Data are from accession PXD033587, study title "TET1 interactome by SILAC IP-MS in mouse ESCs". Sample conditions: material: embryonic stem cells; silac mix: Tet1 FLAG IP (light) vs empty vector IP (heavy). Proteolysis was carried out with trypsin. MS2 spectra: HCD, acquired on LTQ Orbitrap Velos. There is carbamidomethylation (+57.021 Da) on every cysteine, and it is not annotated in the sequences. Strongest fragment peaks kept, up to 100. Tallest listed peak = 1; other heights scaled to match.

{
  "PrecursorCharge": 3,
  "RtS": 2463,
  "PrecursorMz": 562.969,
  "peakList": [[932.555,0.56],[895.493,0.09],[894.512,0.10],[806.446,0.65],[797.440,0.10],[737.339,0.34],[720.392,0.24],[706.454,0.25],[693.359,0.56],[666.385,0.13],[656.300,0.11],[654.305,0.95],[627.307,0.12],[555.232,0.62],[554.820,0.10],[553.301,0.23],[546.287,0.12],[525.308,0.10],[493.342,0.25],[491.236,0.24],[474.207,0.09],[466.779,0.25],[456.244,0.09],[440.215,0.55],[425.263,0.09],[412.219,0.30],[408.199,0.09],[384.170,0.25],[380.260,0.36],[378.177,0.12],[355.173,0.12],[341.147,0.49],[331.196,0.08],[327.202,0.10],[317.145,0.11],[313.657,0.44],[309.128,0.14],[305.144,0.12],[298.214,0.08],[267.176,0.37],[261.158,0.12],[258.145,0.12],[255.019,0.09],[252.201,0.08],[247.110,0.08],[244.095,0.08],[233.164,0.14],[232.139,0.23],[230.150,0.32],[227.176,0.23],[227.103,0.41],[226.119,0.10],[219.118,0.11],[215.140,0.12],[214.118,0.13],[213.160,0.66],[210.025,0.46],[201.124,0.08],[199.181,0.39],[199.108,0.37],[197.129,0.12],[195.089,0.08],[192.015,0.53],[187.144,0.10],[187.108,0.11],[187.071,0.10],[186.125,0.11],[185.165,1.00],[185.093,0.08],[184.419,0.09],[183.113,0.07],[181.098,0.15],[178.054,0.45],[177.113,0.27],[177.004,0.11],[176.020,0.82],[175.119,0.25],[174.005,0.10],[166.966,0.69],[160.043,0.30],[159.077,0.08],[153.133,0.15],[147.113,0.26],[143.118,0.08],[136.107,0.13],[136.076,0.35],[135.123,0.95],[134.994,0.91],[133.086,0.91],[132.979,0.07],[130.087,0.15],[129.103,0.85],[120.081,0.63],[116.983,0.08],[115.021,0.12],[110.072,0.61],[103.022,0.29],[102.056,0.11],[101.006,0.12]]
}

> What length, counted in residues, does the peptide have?
Length: 15 residues.

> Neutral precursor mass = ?
Taking the proton mass 1.00728 off the m/z and then multiplying by 3 gives 1685.885 Da.

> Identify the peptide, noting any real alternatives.
M[+15.9949]VHGNVTPENVILNK[+6.0201] (confidence 0.99)

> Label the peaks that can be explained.
y1 +K[+6.0201] (153.133), y2 +N (267.176), y3 +L (380.260), y4 +I (493.342), y6 +NV (706.454), y8 +PE (932.555), y8++ (466.779), b2 +M[+15.9949]V (247.110), b3 +H (384.170), b5 +GN (555.232), b6 +V (654.305), b7++ +T (378.177), y1-H2O (135.123), y1-NH3 (136.107), b2-CH4SO (183.113), b5-CH4SO (491.236), b7-H2O (737.339), a2 (219.118), int HGN (309.128), int NVI (327.202), int PEN (341.147), int VHGN (408.199), int NVTP (412.219), int PENV (440.215), int ENVI (456.244), int PENVI (553.301), int PENVIL (666.385), E immonium (102.056), H immonium (110.072)

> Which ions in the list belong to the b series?
b2, b3, b5, b6 and b7.

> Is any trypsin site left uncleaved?
None present.

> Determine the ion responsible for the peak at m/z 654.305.
The ion observed at m/z 654.305 is b6. It represents the first 6 residues (MVHGNV), charge 1+.